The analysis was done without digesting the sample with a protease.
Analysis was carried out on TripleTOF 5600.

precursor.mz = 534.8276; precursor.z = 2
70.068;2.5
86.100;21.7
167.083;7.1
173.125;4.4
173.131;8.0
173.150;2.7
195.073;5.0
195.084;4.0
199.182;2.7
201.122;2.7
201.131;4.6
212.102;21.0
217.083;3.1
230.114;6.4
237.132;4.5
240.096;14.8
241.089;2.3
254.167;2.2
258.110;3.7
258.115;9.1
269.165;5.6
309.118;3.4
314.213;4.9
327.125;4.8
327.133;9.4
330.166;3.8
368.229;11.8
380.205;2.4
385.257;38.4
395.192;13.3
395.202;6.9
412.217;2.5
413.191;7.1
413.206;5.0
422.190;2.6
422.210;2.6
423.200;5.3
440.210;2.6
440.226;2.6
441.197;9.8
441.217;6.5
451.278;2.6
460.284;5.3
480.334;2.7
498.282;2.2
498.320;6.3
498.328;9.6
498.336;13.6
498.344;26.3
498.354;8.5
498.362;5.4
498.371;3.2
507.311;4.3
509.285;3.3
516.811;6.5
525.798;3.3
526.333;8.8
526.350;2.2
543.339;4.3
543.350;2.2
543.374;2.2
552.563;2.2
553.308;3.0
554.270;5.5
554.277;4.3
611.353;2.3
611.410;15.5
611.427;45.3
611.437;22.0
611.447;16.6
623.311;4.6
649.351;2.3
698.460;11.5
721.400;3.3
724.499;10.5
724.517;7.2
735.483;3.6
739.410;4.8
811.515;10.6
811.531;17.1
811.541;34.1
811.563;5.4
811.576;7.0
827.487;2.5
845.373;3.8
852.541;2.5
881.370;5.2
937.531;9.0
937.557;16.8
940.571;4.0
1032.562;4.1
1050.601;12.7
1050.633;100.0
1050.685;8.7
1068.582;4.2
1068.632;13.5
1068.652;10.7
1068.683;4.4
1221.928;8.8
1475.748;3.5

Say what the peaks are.
mz,ion
611.43,y5
385.26,y3
811.54,y7
937.56,b8
240.10,b2-H2O
498.34,y4
368.23,y3-NH3
724.50,y6
441.20,b4-NH3
327.13,b3-H2O
230.11,a2
554.28,b5-NH3
940.57,y8
330.17,internal ESI
258.11,b2
553.31,b5-H2O
480.33,y4-H2O
440.21,b4-H2O
70.07,imm(P)

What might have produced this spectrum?
QESILLPRI 99%

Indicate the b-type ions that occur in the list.
b2 and b8.

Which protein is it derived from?
Spatacsin (SPG11, Q96JI7), residues 862 to 870.